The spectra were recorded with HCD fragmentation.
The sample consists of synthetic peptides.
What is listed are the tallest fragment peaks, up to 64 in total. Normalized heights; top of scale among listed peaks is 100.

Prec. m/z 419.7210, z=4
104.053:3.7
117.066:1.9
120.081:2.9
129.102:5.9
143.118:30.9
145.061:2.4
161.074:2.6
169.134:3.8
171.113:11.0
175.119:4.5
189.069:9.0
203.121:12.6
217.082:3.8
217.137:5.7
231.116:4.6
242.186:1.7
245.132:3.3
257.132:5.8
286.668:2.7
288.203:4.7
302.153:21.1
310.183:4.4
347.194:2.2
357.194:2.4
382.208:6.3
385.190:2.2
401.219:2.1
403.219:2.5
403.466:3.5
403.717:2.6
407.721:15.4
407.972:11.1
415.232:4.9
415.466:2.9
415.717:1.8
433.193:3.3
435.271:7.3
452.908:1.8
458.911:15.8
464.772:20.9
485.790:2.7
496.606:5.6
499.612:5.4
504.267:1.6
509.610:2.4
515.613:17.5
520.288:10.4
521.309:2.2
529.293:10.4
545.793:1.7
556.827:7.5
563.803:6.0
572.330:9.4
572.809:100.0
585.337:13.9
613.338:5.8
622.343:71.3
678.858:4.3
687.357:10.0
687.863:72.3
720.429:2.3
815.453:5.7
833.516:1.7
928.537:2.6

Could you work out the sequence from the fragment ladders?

The precursor at m/z 419.7210, charge 4+, has a neutral mass of 1674.855 Da.

y ions: C-terminus first, starting mass water plus a proton (19.018):
y1 175.119: +156.101 = R
y2 288.203: +113.084 = L/I
y3 435.271: +147.068 = F
y4 572.330: +137.059 = H
y5 687.357: +115.027 = D
y6 815.453: +128.096 = K
y7 928.537: +113.084 = L/I
Last y ion to whole peptide (MH+): 747.33 = a gap, left open

b series, N-terminal residue first, counted from a proton (1.007):
b2 189.069: +188.062 = a gap that may be G + M, or S + T (this step gives no order)
b3 302.153: +113.084 = L/I
b4 433.193: +131.040 = M

From b 433.193, y 928.537 and the neutral mass: 315.14 = a gap that may be E + W (this step gives no order)

Partial sequence: [188.062]LM[315.14]LKDHFLR. L is written for L/I.

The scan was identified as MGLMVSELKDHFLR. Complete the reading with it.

MG weighs 188.062, for the gap of 188.062.
VSE weighs 315.143, for the gap of 315.14.
Peptide mass: 1674.859 Da (calculated).

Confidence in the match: 99%
Labelled peaks:
ion	m/z
y1 +R	175.119
y2 +L	288.203
y3 +F	435.271
y4 +H	572.330
y4²⁺	286.668
y5 +D	687.357
y6 +K	815.453
y7 +L	928.537
y7²⁺	464.772
y7³⁺	310.183
y8²⁺ +E	529.293
y9²⁺ +S	572.809
y9³⁺	382.208
y10²⁺ +V	622.343
y10³⁺	415.232
y11²⁺ +M	687.863
y11³⁺	458.911
y12³⁺ +L	496.606
y13³⁺ +G	515.613
b2 +MG	189.069
b3 +L	302.153
b4 +M	433.193
y8-H2O²⁺	520.288
y9-H2O²⁺	563.803
y10-H2O²⁺	613.338
y11-H2O²⁺	678.858
a2	161.074
precursor-NH3⁴⁺	415.466
int(GL-CO)	143.118
int(GL)	171.113
int(MV-CO)	203.121
int(SE)	217.082
int(LM-CO)	217.137
int(MV)	231.116
int(LK)	242.186
int(LM)	245.132
int(GLMV)	401.219
imm. M	104.053
imm. F	120.081
precursor-NH3⁴⁺ isotope	415.717